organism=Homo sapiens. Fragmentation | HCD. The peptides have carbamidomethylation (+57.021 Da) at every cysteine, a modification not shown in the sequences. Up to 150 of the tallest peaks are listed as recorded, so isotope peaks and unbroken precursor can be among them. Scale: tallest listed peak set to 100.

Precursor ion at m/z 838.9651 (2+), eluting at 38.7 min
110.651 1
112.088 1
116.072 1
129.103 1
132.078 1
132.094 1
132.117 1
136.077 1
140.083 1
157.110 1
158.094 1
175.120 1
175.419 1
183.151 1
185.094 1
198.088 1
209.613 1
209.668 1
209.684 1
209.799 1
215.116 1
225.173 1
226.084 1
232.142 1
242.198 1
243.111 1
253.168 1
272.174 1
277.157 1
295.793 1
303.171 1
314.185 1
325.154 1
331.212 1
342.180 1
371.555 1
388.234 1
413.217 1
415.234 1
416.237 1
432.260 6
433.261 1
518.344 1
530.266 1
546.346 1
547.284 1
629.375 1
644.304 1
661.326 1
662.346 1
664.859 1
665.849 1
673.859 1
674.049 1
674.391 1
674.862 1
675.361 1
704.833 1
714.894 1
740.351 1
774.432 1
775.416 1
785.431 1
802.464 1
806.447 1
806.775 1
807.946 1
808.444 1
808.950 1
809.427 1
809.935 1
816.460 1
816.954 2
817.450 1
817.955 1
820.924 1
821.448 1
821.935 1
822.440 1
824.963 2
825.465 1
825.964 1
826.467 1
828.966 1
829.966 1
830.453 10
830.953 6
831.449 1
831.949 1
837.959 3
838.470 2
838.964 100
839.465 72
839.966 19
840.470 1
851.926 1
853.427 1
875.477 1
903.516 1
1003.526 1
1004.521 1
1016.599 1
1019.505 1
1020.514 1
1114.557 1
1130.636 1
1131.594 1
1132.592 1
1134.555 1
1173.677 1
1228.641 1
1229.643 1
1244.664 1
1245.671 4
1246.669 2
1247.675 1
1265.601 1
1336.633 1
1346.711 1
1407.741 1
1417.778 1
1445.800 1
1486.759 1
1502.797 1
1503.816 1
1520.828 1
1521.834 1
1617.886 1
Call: RLYLQQTLNDTVGR - confident
Molecular formula: C72H121N23O23
Calculated mass: 1675.9006 Da
Error: +9.0 ppm
Bonds covered: 13 of 13
Protein: Hypoxia-inducible factor 1-alpha inhibitor (HIF1AN, Q9NWT6)
Organism: Homo sapiens
Order taken from the database: none
Peak annotations: imm R-NH3 at 112.088; imm Y at 136.077; y1-H2O at 157.110; y1-NH3 at 158.094; y1 at 175.120; y2-NH3 at 215.116; y2 at 232.142; a2 at 242.198; b2-NH3 at 253.168; internal LY at 277.157; y3-NH3 at 314.185; y3 at 331.212; y4-NH3 at 415.234; y4 at 432.260; y4 M+1 at 433.261; y5-NH3 at 530.266; b4 at 546.346; y5 at 547.284; y6-NH3 at 644.304; y6 at 661.326; b11-H2O²⁺ at 664.859; b11²⁺ at 673.859; b5 at 674.391; b12-NH3²⁺ at 714.894; y7 at 774.432; b6-NH3 at 785.431; b6 at 802.464; parent-H2O²⁺ at 829.966; parent-NH3²⁺ at 830.453; parent-NH3²⁺ M+1 at 830.953; parent-NH3²⁺ M+2 at 831.449; parent-NH3²⁺ M+3 at 831.949; parent²⁺ at 838.964; parent²⁺ M+1 at 839.465; parent²⁺ M+2 at 839.966; parent²⁺ M+3 at 840.470; y8 at 875.477; b7 at 903.516; y9 at 1003.526; b8 at 1016.599; y10-NH3 at 1114.557; b9 at 1130.636; y10 at 1131.594; y10 M+1 at 1132.592; b10-NH3 at 1228.641; b10-NH3 M+1 at 1229.643; y11 at 1244.664; b10 at 1245.671; b10 M+1 at 1246.669; b10 M+2 at 1247.675; b11 at 1346.711; y12 at 1407.741; b12 at 1445.800; b13 at 1502.797; y13 at 1520.828; y13 M+1 at 1521.834